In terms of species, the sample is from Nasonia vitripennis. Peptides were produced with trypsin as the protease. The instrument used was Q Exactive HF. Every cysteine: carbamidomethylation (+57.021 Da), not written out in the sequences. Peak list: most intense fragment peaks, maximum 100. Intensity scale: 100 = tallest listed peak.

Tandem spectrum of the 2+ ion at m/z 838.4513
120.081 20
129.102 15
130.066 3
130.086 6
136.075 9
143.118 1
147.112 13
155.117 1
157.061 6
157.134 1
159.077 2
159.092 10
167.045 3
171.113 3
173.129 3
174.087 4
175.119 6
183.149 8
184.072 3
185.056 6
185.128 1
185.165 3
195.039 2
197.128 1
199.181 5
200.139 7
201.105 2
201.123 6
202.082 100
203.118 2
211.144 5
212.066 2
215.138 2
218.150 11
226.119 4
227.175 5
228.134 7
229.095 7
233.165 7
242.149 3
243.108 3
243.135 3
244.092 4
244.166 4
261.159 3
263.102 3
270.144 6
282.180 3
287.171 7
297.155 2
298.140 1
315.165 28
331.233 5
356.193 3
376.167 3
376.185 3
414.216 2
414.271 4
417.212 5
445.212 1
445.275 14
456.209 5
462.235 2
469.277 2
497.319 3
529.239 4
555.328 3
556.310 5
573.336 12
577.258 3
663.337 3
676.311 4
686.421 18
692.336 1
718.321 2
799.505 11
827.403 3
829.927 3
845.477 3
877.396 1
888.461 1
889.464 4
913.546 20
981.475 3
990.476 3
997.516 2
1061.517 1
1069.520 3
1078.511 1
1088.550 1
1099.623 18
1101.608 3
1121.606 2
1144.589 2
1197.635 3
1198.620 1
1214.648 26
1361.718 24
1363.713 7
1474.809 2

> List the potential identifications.
SNIFDWNLLQNLAK
Reliability: 90%

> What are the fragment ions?
120.081	F immonium
129.102	y1-H2O
130.086	y1-NH3
147.112	y1
157.134	internal LA-CO
159.092	W immonium
174.087	a2
184.072	b2-H2O
185.056	b2-NH3
185.128	internal LA
199.181	internal LL-CO
200.139	y2-H2O
201.123	y2-NH3
202.082	b2
218.150	y2
227.175	internal LL
228.134	internal NI
233.165	internal IF-CO
242.149	internal LQ
243.108	internal QN
261.159	internal IF
263.102	internal FD
287.171	a3
297.155	b3-H2O
298.140	b3-NH3
315.165	b3
331.233	y3
356.193	internal LQN
376.185	internal IFD
414.216	internal WNL
445.212	b4-NH3
445.275	y4
462.235	b4
469.277	internal NLLQ
529.239	internal DWNL
556.310	y5-NH3
573.336	y5
577.258	b5
686.421	y6
799.505	y7
829.927	precursor-NH3^2
877.396	b7
913.546	y8
990.476	b8
1099.623	y9
1197.635	y10-NH3
1214.648	y10
1361.718	y11
1474.809	y12

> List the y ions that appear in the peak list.
y1, y2, y3, y4, y5, y6, y7, y8, y9, y10, y11 and y12.

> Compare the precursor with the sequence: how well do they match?
The m/z calculates to 838.4438, so the error is +9.0 ppm.

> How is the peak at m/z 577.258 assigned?
m/z 577.258 is b5: the first 5 residues (SNIFD), charge 1+.